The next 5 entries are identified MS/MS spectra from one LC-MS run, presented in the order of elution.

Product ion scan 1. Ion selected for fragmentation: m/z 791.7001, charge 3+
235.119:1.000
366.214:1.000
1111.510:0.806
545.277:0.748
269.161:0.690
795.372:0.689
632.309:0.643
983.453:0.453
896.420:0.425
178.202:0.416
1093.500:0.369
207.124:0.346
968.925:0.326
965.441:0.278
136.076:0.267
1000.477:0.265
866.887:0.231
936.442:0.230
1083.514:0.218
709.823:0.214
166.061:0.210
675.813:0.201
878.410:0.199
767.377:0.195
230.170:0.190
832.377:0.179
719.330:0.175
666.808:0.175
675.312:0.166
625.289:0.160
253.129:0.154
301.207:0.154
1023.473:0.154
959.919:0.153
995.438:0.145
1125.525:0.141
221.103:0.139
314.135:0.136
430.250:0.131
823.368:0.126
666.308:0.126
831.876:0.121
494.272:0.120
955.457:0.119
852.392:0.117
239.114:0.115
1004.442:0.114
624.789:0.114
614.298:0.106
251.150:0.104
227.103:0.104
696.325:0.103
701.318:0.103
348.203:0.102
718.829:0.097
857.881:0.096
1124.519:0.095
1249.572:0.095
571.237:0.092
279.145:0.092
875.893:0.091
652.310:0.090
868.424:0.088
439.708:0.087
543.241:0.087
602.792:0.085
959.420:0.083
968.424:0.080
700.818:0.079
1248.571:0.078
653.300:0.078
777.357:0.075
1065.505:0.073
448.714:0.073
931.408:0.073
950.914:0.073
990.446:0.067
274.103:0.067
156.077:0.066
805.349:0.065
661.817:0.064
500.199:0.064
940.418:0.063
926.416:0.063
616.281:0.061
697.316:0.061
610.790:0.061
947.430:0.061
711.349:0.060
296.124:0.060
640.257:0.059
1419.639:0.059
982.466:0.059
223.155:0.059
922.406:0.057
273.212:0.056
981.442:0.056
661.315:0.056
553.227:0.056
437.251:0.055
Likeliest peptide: [+229.1629]-AEDSYTSQHTSPESEGAPHL as its M+1 isotope - confident
Modified residues: a TMT 6/10/11-plex tag on the N-terminus | Monoisotopic mass: 2371.0767 Da | Cleavages seen: 16 of 19 | Source protein: Epidermal growth factor receptor kinase substrate 8-like protein 2 (Eps8l2, Q99K30)
Peak assignments: 136.076 -> immonium Y; 207.124 -> internal PH-CO; 221.103 -> internal HT-H2O; 227.103 -> internal PE; 230.170 -> cleaved tag; 235.119 -> internal PH; 239.114 -> internal HT; 251.150 -> y2-H2O; 269.161 -> y2; 273.212 -> a1; 274.103 -> internal SEG; 296.124 -> internal SPE-H2O; 301.207 -> b1; 314.135 -> internal SPE; 348.203 -> y3-H2O; 366.214 -> y3; 430.250 -> b2; 437.251 -> y4; 494.272 -> y5; 500.199 -> internal PESEG; 545.277 -> b3; 571.237 -> internal PESEGA; 614.298 -> b4-H2O; 616.281 -> b9-NH3++; 624.789 -> b9++; 625.289 -> b9++ iso1; 632.309 -> b4; 666.308 -> b10-H2O++; 666.808 -> b10-H2O++ iso1; 675.312 -> b10++; 675.813 -> b10++ iso1; 709.823 -> b11-H2O++; 718.829 -> b11++; 719.330 -> b11++ iso1; 767.377 -> a5; 777.357 -> b5-H2O; 795.372 -> b5; 823.368 -> b13-NH3++; 831.876 -> b13++; 832.377 -> b13++ iso1; 868.424 -> a6; 878.410 -> b6-H2O; 896.420 -> b6; 931.408 -> b15-NH3++; 936.442 -> y9; 955.457 -> a7; 959.420 -> b16-H2O++; 959.919 -> b16-NH3++; 965.441 -> b7-H2O; 968.424 -> b16++; 968.925 -> b16++ iso1; 983.453 -> b7; 995.438 -> b17-NH3++; 1023.473 -> y10; 1083.514 -> a8; 1093.500 -> b8-H2O; 1111.510 -> b8; 1124.519 -> y11; 1125.525 -> y11 iso1; 1248.571 -> b9; 1249.572 -> b9 iso1

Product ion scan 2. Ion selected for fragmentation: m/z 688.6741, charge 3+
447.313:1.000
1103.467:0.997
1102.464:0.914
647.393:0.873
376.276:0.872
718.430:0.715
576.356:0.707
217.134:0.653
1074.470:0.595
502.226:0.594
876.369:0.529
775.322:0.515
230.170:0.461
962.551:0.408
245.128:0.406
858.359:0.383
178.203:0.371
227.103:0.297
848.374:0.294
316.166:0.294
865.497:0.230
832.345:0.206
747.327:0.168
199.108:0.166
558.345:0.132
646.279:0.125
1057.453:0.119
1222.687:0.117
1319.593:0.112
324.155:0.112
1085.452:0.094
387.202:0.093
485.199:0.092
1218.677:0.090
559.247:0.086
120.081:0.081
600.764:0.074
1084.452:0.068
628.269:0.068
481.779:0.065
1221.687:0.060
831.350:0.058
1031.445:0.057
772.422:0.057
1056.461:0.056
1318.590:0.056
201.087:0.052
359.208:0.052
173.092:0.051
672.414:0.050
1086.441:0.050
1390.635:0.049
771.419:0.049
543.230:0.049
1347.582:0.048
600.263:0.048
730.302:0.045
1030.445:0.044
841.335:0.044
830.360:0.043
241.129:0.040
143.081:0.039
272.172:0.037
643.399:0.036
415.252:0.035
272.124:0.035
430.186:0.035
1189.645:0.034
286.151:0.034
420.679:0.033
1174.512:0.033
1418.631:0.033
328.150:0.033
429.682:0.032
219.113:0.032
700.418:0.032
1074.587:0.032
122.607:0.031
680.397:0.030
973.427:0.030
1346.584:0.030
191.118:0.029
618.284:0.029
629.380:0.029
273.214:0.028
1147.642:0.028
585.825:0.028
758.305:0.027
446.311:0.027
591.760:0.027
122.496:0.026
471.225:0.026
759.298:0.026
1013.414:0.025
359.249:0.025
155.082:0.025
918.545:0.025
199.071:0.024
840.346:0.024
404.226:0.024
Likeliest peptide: RETDGSETPEPFAAEAK[+229.1629] - confident
Modified residues: a TMT 6/10/11-plex tag on K17 | Monoisotopic mass: 2063.0010 Da | Cleavages seen: 15 of 16 | Source protein: Staphylococcal nuclease domain-containing protein 1 (Snd1, Q78PY7)
Peak assignments: 120.081 -> immonium F; 143.081 -> internal AA; 173.092 -> internal AE-CO; 191.118 -> internal FA-CO; 199.108 -> internal TP; 201.087 -> internal AE; 217.134 -> internal PF-CO; 219.113 -> internal FA; 227.103 -> internal PE; 230.170 -> cleaved tag; 245.128 -> internal PF; 272.124 -> internal AAE; 286.151 -> b2; 316.166 -> internal PFA; 324.155 -> internal PEP; 328.150 -> internal ETP; 359.208 -> a3; 359.249 -> y1-NH3; 376.276 -> y1; 387.202 -> b3; 429.682 -> b8-H2O++; 430.186 -> b8-H2O++ iso1; 447.313 -> y2; 471.225 -> internal PEPF; 481.779 -> y7++; 485.199 -> b4-NH3; 502.226 -> b4; 558.345 -> y3-H2O; 559.247 -> b5; 576.356 -> y3; 585.825 -> y9-H2O++; 600.263 -> b11++; 618.284 -> a6; 628.269 -> b6-H2O; 629.380 -> y4-H2O; 646.279 -> b6; 647.393 -> y4; 700.418 -> y5-H2O; 718.430 -> y5; 747.327 -> a7; 775.322 -> b7; 848.374 -> a8; 858.359 -> b8-H2O; 865.497 -> y6; 876.369 -> b8; 962.551 -> y7; 973.427 -> b9; 1074.470 -> a10; 1084.452 -> b10-H2O; 1102.464 -> b10; 1103.467 -> b10 iso1; 1318.590 -> a12; 1346.584 -> b12; 1347.582 -> b12 iso1

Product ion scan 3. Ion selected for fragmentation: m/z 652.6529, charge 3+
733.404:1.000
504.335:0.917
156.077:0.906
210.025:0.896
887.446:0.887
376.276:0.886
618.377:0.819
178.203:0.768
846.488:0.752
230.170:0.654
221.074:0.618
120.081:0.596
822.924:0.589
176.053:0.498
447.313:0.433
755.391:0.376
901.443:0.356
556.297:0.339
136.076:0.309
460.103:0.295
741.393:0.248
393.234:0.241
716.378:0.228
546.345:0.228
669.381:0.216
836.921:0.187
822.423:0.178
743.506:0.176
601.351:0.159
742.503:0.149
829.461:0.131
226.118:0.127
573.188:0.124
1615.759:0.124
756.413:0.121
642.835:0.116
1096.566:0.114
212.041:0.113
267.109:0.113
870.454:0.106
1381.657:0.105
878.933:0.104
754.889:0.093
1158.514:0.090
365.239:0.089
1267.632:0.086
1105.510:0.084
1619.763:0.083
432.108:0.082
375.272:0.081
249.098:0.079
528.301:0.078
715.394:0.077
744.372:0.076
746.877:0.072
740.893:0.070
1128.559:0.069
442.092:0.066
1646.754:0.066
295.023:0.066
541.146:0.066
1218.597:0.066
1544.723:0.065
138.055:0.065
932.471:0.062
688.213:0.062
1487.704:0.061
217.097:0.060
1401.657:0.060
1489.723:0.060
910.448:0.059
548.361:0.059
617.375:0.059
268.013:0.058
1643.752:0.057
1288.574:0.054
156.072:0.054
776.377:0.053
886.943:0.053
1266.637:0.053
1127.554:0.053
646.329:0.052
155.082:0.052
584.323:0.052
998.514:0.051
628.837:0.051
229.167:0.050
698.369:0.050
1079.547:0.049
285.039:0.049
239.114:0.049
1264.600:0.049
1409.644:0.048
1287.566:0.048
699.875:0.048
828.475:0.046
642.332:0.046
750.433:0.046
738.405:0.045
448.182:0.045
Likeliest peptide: [+229.1629]-YYLSNQERPQYEH - probable
Modified residues: a TMT 6/10/11-plex tag on the N-terminus | Monoisotopic mass: 1954.9376 Da | Cleavages seen: 10 of 12 | Source protein: SEC14-like protein 4 (Sec14l4, Q8R0F9) | Peptide ends: one end was not made by the enzyme
Peak assignments: 136.076 -> immonium Y; 156.077 -> y1; 230.170 -> cleaved tag; 267.109 -> y2-H2O; 365.239 -> a1; 393.234 -> b1; 448.182 -> y3; 528.301 -> a2; 556.297 -> b2; 642.332 -> b8++; 669.381 -> b3; 738.405 -> b4-H2O; 754.889 -> b10++; 756.413 -> b4; 870.454 -> b5; 998.514 -> b6; 1127.554 -> b7; 1128.559 -> b7 iso1; 1266.637 -> b8-NH3; 1287.566 -> y10; 1288.574 -> y10 iso1

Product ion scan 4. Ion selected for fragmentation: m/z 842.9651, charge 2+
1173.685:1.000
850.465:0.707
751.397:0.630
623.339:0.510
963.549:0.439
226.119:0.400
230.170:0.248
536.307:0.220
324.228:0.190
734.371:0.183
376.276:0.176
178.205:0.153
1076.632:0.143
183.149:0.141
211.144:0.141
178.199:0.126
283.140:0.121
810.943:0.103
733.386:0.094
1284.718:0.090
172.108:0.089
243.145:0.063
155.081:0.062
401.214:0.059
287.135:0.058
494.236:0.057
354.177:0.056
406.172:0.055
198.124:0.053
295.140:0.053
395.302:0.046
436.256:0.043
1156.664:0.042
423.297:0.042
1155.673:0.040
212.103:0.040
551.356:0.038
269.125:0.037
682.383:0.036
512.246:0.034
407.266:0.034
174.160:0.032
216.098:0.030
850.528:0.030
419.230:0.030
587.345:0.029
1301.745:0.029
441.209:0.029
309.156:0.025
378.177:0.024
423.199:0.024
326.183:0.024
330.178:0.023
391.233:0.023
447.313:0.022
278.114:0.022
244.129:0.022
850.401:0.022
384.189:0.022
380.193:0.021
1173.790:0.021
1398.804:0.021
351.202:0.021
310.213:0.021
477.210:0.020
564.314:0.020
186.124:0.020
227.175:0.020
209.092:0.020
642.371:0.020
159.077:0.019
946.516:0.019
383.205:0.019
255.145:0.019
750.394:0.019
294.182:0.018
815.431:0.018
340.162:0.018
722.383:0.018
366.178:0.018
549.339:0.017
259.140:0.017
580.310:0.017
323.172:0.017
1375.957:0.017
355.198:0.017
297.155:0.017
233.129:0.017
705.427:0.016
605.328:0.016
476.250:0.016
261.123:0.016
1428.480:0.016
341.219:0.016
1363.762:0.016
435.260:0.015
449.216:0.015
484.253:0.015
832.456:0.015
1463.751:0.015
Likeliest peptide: ASAGPQPLLVQSC[+57.0215]K[+229.1629] - confident
Modified residues: carbamidomethylation on C13 and a TMT 6/10/11-plex tag on K14 | Monoisotopic mass: 1683.9181 Da | Cleavages seen: 11 of 13 | Source protein: Talin-1 (Tln1, P26039)
Peak assignments: 155.081 -> internal GP; 159.077 -> b2; 183.149 -> internal PL-CO; 198.124 -> internal PQ-CO; 211.144 -> internal PL; 212.103 -> b3-H2O; 216.098 -> internal QS; 226.119 -> internal PQ; 227.175 -> internal LL; 230.170 -> cleaved tag; 259.140 -> a4; 269.125 -> b4-H2O; 283.140 -> internal GPQ; 287.135 -> b4; 323.172 -> internal PQP; 324.228 -> internal PLL; 341.219 -> internal LVQ; 354.177 -> internal AGPQ; 366.178 -> b5-H2O; 376.276 -> y1; 380.193 -> internal GPQP; 384.189 -> b5; 423.297 -> internal PLLV; 436.256 -> internal PQPL; 484.253 -> a6; 494.236 -> b6-H2O; 512.246 -> b6; 536.307 -> y2; 549.339 -> internal PQPLL; 551.356 -> internal PLLVQ; 587.345 -> y8++; 605.328 -> y3-H2O; 623.339 -> y3; 642.371 -> y9-H2O++; 722.383 -> b8; 733.386 -> y4-H2O; 734.371 -> y4-NH3; 751.397 -> y4; 832.456 -> y5-H2O; 850.465 -> y5; 946.516 -> y6-NH3; 963.549 -> y6; 1076.632 -> y7; 1155.673 -> y8-H2O; 1156.664 -> y8-NH3; 1173.685 -> y8; 1284.718 -> y9-NH3; 1301.745 -> y9; 1398.804 -> y10

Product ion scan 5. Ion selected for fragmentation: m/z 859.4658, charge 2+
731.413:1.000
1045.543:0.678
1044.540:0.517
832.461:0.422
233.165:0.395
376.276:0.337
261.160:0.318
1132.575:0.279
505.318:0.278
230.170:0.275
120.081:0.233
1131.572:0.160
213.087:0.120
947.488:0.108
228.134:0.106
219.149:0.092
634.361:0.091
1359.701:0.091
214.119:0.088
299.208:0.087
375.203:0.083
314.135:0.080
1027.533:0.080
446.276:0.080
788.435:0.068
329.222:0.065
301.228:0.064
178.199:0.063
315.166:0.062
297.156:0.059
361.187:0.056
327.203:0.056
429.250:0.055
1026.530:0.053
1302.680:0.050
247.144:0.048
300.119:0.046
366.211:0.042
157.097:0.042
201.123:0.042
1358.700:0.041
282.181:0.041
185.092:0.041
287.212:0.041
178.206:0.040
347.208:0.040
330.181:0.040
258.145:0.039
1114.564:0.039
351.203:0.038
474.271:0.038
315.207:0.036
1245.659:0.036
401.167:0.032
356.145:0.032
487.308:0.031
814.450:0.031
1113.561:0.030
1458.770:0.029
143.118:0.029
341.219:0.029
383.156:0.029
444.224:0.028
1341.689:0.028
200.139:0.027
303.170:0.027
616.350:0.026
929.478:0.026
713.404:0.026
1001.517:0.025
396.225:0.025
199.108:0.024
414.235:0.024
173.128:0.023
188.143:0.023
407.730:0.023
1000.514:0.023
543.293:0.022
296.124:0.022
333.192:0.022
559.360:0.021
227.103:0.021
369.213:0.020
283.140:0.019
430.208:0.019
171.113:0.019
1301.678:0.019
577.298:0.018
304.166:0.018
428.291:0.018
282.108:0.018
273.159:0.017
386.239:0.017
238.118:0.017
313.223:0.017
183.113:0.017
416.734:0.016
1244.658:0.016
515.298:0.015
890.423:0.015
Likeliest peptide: IFVGGLSPDTPEEK[+229.1629] - confident
Modified residues: a TMT 6/10/11-plex tag on K14 | Monoisotopic mass: 1716.9137 Da | Cleavages seen: 12 of 13 | Source protein: Heterogeneous nuclear ribonucleoprotein D0 (Hnrnpd, Q60668)
Peak assignments: 120.081 -> immonium F; 143.118 -> internal GL-CO; 157.097 -> internal VG; 171.113 -> internal GL; 173.128 -> internal LS-CO; 183.113 -> internal LS-H2O; 185.092 -> internal SP; 199.108 -> internal TP; 201.123 -> internal LS; 213.087 -> internal PD; 214.119 -> internal VGG; 219.149 -> internal FV-CO; 227.103 -> internal PE; 228.134 -> internal GGL; 230.170 -> cleaved tag; 233.165 -> a2; 247.144 -> internal FV; 258.145 -> internal GLS; 261.160 -> b2; 282.108 -> internal SPD-H2O; 296.124 -> internal PDT-H2O; 300.119 -> internal SPD; 304.166 -> internal FVG; 314.135 -> internal PDT; 315.166 -> internal GGLS; 327.203 -> internal VGGL; 356.145 -> internal PEE; 361.187 -> internal FVGG; 376.276 -> y1; 401.167 -> internal SPDT; 446.276 -> a5; 474.271 -> b5; 487.308 -> y2-H2O; 505.318 -> y2; 616.350 -> y3-H2O; 634.361 -> y3; 713.404 -> y4-H2O; 731.413 -> y4; 814.450 -> y5-H2O; 832.461 -> y5; 929.478 -> y6-H2O; 947.488 -> y6; 1026.530 -> y7-H2O; 1044.540 -> y7; 1113.561 -> y8-H2O; 1114.564 -> y8-H2O iso1; 1131.572 -> y8; 1244.658 -> y9; 1301.678 -> y10; 1358.700 -> y11

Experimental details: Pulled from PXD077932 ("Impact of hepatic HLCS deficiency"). Species of origin: Mus musculus. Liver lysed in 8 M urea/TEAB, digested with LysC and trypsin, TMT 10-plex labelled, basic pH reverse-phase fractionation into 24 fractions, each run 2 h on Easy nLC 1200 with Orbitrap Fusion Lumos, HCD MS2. Experimental condition: run type: fraction series; material: liver; genotype: Hlcs floxed; time: 24 h fasted; tmt mix: eGFP-injected control and iCre-injected Hlcs liver knockout; fraction: 15. The sample was digested using trypsin. These are HCD spectra acquired on Orbitrap Fusion Lumos.